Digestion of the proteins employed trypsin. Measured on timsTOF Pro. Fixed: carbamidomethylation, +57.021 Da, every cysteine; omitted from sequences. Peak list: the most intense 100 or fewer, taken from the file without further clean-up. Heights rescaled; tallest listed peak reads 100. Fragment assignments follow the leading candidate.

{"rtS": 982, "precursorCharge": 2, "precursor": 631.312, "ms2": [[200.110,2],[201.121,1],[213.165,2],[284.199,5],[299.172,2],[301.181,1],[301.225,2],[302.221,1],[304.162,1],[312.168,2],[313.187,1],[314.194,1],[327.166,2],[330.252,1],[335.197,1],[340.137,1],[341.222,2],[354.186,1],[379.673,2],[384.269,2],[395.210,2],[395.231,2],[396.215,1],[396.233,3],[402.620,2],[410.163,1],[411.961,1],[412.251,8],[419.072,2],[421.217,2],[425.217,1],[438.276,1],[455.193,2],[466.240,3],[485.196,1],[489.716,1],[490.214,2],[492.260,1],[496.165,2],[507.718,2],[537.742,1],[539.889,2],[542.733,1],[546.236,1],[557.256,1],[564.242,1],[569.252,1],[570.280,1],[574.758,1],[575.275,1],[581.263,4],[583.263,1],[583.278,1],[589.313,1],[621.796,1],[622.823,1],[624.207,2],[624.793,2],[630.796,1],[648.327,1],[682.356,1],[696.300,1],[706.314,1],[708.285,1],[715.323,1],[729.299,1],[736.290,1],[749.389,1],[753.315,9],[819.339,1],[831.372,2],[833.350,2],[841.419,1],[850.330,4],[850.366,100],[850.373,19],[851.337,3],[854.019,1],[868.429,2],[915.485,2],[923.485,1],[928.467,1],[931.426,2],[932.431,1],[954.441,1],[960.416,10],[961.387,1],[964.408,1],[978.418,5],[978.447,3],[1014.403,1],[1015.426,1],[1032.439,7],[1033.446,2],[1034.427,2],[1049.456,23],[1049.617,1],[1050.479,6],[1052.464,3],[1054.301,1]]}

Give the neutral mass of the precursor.
1260.609 Da = 2 × (m/z − 1.00728).

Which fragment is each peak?
| m/z | ion |
|---|---|
| 395.21 | y3 +YGR |
| 466.24 | y4 +A |
| 581.26 | y5 +D |
| 696.30 | y6 +D |
| 753.32 | y7 +G |
| 850.37 | y8 +P |
| 978.42 | y9 +Q |
| 489.72 | y9++ |
| 1049.46 | y10 +A |
| 574.76 | y11++ +V |
| 284.20 | b3 +IVA |
| 412.25 | b4 +Q |
| 564.24 | y5-NH3 |
| 340.14 | y6-NH3++ |
| 736.29 | y7-NH3 |
| 833.35 | y8-NH3 |
| 960.42 | y9-H2O |
| 961.39 | y9-NH3 |
| 1032.44 | y10-NH3 |
| 395.23 | b4-NH3 |
| 299.17 | int. VAQ |
| 396.22 | y3 13C |
| 490.21 | y9++ 13C |
| 1033.45 | y10-NH3 13C |

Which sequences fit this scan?
IVAQPGDDAYGR - 0.99